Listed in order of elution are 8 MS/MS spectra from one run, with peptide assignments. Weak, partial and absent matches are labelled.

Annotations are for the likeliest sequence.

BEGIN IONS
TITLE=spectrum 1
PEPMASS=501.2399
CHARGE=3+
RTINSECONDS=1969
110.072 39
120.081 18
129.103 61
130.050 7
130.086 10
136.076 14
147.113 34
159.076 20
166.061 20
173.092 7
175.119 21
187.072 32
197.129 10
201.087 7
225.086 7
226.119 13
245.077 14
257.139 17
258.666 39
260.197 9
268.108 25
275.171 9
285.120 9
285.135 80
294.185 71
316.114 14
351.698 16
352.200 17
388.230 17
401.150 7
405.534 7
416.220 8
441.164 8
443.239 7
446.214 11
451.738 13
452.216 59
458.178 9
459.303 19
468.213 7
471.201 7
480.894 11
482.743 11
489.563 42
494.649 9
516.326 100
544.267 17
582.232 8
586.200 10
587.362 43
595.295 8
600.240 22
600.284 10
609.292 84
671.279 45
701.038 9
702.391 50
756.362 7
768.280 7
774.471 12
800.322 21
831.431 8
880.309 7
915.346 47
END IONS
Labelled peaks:
516.326,y5
609.292,y12(2+)
285.135,b2
294.185,y6(2+)
129.103,y1-H2O
452.216,y13(3+)
702.391,y7
915.346,b8
671.279,b6
587.362,y6
258.666,y5(2+)
110.072,immonium H
147.113,y1
187.072,int GE
600.240,b5
800.322,b7
159.076,int GE-CO
459.303,y4
120.081,immonium F
257.139,a2
351.698,y7(2+)
245.077,int ED
316.114,int GEE
451.738,y9(2+)
130.086,y1-NH3
600.284,y12-H2O(2+)
458.178,b8(2+)
831.431,y8
416.220,y8(2+)
582.232,b5-H2O
471.201,b4
201.087,int EA
173.092,int EA-CO
What it could be:
1) FHGEEAEDAGGVRK (confidence 0.99)
PTMs: none | Error: +1.4 ppm | Bonds covered: 10 of 13 | Protein: HECT and RLD domain containing E3 ubiquitin ligase 4, isoform C (Herc4, E8NHA2)

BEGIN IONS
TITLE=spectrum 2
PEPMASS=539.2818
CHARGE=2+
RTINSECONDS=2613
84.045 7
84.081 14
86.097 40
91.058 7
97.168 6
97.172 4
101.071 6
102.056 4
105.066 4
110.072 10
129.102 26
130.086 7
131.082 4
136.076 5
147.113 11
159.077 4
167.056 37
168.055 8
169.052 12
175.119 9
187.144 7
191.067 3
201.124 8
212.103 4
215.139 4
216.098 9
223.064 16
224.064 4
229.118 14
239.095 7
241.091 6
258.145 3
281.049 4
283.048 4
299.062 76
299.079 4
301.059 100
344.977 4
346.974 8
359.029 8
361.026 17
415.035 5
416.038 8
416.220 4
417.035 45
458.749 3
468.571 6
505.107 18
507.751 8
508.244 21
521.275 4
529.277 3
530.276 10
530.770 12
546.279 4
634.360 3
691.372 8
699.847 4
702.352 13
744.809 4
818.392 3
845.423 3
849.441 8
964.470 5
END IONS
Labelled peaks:
86.097,immonium L/I
229.118,b2
530.770,parent-NH3(2+)
530.276,parent-H2O(2+)
175.119,y1
849.441,y8
691.372,y6
201.124,a2
964.470,y9
416.220,y8-H2O(2+)
What it could be:
1) LDSASNTTLR (confidence 0.65)

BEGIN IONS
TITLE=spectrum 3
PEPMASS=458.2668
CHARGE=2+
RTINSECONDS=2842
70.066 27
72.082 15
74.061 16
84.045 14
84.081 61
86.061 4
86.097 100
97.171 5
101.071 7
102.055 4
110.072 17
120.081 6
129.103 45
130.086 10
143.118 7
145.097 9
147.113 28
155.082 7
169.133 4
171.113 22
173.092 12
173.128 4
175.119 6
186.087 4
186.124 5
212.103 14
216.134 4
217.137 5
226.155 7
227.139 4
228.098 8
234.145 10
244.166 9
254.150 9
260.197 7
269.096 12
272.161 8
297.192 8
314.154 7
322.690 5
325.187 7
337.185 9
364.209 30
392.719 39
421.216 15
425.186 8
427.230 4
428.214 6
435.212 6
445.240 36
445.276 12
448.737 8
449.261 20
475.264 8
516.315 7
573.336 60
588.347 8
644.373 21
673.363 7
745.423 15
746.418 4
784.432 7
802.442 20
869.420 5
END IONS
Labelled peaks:
86.097,immonium L/I
84.081,immonium K-NH3
573.336,y6
129.103,y1-H2O
392.719,y9-H2O(2+)
364.209,y8-H2O(2+)
147.113,y1
171.113,b2
644.373,y7
802.442,y9
449.261,parent-H2O(2+)
74.061,immonium T
745.423,y8
84.045,immonium Q-NH3
173.092,int TA
445.276,y4
130.086,y1-NH3
145.097,int TA-CO
244.166,a3
254.150,b3-H2O
272.161,b3
143.118,a2
101.071,immonium Q
516.315,y5
260.197,y2
784.432,y9-H2O
325.187,b4-H2O
155.082,int TA-H2O
322.690,y7(2+)
186.087,int GQ
What it could be:
1) LGTAGAGQLK (confidence 0.99)
PTMs: none | Error: +0.6 ppm | Bonds covered: 8 of 9

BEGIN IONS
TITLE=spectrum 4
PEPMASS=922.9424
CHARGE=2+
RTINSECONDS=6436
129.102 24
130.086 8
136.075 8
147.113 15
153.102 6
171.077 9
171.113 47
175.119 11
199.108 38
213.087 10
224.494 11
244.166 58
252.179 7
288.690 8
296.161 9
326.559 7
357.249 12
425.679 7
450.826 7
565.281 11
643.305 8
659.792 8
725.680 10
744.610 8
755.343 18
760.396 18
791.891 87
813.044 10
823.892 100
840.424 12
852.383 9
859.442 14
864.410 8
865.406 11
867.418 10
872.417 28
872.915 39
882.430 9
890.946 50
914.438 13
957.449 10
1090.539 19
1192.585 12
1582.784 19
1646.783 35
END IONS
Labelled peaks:
823.892,y16(2+)
791.891,y16-CH4SO(2+)
244.166,y2
890.946,parent-CH4SO(2+)
171.113,a2
872.915,y17(2+) iso1
199.108,b2
1646.783,y16
872.417,y17(2+)
129.102,y1-H2O
1582.784,y16-CH4SO
1090.539,y10
755.343,b8
147.113,y1
914.438,parent-NH3(2+)
357.249,y3
840.424,y17-CH4SO(2+)
852.383,b9
296.161,b3
130.086,y1-NH3
What it could be:
1) TPPPSM[+15.9949]GAPM[+15.9949]DLSSSLPK (confidence 0.90)
PTMs: oxidation on M6 and oxidation on M10 | Error: +0.4 ppm | Bonds covered: 8 of 17 | Protein: Kismet, isoform C (kis, B7Z002)

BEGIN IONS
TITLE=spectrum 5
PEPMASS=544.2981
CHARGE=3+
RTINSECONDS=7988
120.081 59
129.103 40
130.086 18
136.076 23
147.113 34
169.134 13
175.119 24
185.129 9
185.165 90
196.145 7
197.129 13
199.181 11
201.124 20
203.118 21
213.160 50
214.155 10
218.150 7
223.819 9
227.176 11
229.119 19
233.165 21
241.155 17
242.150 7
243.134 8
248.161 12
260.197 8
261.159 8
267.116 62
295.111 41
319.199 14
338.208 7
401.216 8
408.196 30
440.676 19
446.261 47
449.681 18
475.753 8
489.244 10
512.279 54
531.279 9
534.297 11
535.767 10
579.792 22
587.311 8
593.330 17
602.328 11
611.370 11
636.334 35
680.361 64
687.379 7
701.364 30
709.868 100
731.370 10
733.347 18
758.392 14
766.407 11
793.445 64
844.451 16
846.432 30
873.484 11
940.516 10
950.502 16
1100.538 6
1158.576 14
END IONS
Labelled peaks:
709.868,y12(2+)
185.165,a2
120.081,immonium F
213.160,b2
129.103,y1-H2O
636.334,y11(2+)
147.113,y1
579.792,y10(2+)
201.124,y2-NH3
130.086,y1-NH3
319.199,y3
1158.576,y10
766.407,y13(2+)
531.279,y5
218.150,y2
687.379,y6
What it could be:
1) VIFLDENLRPDTAK (confidence 0.99)
PTMs: none | Error: -0.1 ppm | Bonds covered: 9 of 13
Further peaks fit a co-eluting peptide: M[+15.9949]FLSFPTTK (2+), giving y2 248.161, b2 295.111, b3 408.196, y4 446.261, y5 593.330, y6 680.361, y7 793.445, y8 940.516

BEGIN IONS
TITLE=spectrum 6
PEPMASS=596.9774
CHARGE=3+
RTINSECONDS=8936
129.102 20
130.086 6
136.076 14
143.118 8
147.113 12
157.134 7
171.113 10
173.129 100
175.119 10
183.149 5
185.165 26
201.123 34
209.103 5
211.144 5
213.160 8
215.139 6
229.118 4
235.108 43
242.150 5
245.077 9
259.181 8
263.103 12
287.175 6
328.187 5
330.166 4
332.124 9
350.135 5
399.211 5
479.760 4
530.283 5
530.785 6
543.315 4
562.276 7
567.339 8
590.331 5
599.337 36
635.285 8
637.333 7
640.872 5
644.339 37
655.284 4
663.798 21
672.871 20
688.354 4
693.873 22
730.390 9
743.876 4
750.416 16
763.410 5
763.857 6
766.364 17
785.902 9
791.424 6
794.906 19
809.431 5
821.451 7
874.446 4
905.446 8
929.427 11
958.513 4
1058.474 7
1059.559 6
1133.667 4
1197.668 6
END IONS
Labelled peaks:
173.129,a2
599.337,y10(2+)
201.123,b2
129.102,y1-H2O
672.871,y11(2+)
794.906,y13(2+)
147.113,y1
730.390,y12(2+)
785.902,y13-H2O(2+)
567.339,y10-CH4SO(2+)
130.086,y1-NH3
1197.668,y10
640.872,y11-CH4SO(2+)
590.331,y10-H2O(2+)
874.446,y7
1133.667,y10-CH4SO
330.166,b3
What it could be:
1) SLEDFPLLM[+15.9949]DKLSHK (confidence 0.90)
PTMs: oxidation on M9 | Error: -1.3 ppm | Bonds covered: 6 of 14
Further peaks fit a co-eluting peptide: DFSLGPNEYGFYSHR (3+), giving y1 175.119, b2 263.103, b3 350.135, y3 399.211, y4 562.276, y6 766.364, y7 929.427, y8 1058.474

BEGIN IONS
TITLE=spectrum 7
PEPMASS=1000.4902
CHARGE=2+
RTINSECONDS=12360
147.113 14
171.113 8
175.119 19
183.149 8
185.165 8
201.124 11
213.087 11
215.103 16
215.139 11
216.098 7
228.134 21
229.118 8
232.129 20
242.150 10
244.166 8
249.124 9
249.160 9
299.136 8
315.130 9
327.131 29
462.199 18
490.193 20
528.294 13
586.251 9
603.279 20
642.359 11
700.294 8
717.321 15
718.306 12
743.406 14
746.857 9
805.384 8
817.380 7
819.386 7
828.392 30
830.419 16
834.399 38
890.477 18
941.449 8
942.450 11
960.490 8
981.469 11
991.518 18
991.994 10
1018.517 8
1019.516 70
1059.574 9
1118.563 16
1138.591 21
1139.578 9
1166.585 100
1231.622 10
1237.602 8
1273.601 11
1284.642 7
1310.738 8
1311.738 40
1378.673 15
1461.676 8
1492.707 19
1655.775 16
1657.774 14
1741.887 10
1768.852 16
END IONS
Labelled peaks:
1166.585,b10
1019.516,b9
834.399,y7
828.392,b14(2+)
327.131,int PDN
228.134,int LN
1138.591,a10
490.193,int PDNY
603.279,int PDNYL
232.129,y2
1492.707,b13
890.477,b8
991.518,a9
1655.775,b14
215.103,y2-NH3
1768.852,b15
717.321,int PDNYLN
1378.673,b12
743.406,b7
201.124,int VT
981.469,y8
213.087,int PD
642.359,b6
215.139,b2
746.857,b13(2+)
249.124,int TF
244.166,a3
819.386,b14-H2O(2+)
817.380,y7-NH3
What it could be:
1) LTGRDVTFEFPDNYLNV (confidence 0.99)
PTMs: none | Error: -1.4 ppm | Bonds covered: 10 of 16 | Protein: Small ribosomal subunit protein eS7 (RpS7, Q9VA91)

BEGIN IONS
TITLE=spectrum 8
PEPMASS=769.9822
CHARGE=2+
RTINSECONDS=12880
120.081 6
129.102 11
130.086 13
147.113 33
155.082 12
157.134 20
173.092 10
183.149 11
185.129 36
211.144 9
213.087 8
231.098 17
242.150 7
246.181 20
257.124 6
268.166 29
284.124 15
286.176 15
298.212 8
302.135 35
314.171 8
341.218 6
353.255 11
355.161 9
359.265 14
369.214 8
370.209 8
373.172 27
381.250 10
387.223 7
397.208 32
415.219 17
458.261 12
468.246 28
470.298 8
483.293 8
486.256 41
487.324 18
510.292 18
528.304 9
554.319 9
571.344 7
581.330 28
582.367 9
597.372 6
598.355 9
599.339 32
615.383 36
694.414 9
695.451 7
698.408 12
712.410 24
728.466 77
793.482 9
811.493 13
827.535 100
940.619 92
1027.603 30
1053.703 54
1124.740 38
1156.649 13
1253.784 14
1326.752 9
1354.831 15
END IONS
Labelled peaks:
827.535,y7
940.619,y8
728.466,y6
1053.703,y9
486.256,b5
1124.740,y10
185.129,b2
615.383,y5
302.135,int ATE
147.113,y1
397.208,b4-H2O
599.339,b6
268.166,b3-H2O
468.246,b5-H2O
581.330,b6-H2O
373.172,int ATEA
246.181,y2
157.134,a2
487.324,y4
415.219,b4
231.098,int TE
1354.831,y12
284.124,int ATE-H2O
286.176,b3
1253.784,y11
359.265,y3
811.493,b8
130.086,y1-NH3
458.261,a5
155.082,int AT-H2O
129.102,y1-H2O
173.092,int AT
598.355,y5-NH3
793.482,b8-H2O
694.414,b7-H2O
370.209,int LQQ
298.212,int ALL
314.171,int EAL
213.087,int TE-H2O
470.298,y4-NH3
483.293,int LQQL
571.344,a6
242.150,int LQ
387.223,a4
341.218,int VLQ
257.124,int QQ
What it could be:
1) IATEALLVLQQLVK (confidence 0.99)
PTMs: none | Error: +3.6 ppm | Bonds covered: 12 of 13 | Protein: Cullin-associated NEDD8-dissociated protein 1 (Cand1, Q9VKY2)

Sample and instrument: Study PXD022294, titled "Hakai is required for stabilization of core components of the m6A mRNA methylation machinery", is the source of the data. The sample was sourced from Drosophila melanogaster. Sample details: strain: S2R+; material: cells; genotype: control knockdown (lacZ dsRNA). Digestion protease: trypsin. Tandem mass spectra were obtained on Q Exactive Plus by means of HCD fragmentation.